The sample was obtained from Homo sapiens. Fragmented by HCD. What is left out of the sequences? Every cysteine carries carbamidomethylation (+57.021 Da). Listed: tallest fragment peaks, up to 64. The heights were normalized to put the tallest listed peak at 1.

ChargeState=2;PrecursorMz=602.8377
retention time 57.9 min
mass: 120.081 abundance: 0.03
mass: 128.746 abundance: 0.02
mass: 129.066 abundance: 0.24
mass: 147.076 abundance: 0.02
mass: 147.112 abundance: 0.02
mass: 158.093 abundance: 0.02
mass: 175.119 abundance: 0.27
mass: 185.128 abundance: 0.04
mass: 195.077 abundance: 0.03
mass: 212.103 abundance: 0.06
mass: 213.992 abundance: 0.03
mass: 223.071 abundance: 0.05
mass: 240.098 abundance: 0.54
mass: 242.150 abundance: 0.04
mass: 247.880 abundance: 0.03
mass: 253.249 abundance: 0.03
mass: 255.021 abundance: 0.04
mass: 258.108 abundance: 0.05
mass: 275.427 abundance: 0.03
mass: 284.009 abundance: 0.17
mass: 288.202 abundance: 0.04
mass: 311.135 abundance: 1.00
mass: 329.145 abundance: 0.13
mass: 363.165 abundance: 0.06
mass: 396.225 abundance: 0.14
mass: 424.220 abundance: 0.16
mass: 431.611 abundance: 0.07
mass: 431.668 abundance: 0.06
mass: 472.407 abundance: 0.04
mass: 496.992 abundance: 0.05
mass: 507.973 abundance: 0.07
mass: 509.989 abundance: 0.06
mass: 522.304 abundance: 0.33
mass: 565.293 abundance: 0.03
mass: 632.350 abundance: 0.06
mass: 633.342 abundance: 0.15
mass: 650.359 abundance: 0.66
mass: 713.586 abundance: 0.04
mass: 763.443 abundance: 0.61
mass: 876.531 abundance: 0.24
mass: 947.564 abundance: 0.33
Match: EQALIQYALR (near certain, 99%)
Modifications: none
Elemental formula: C54H89N15O16
Precursor error: -0.3 ppm
Source protein: Serine--tRNA ligase, cytoplasmic (SARS1, P49591)
Residues: 204-213
Neutral mass: 1203.661 Da
Residues the ladder does not order: E1-Q2, Y7-A8
Marked peaks: 175.119: y1+; 288.202: y2+; 522.304: y4+; 650.359: y5+; 763.443: y6+; 876.531: y7+; 947.564: y8+; 258.108: b2+; 329.145: b3+; 158.093: y1-NH3+; 240.098: b2-H2O+; 311.135: b3-H2O+; 424.220: b4-H2O+; 185.128: int(AL); 242.150: int(IQ); 363.165: int(QYA)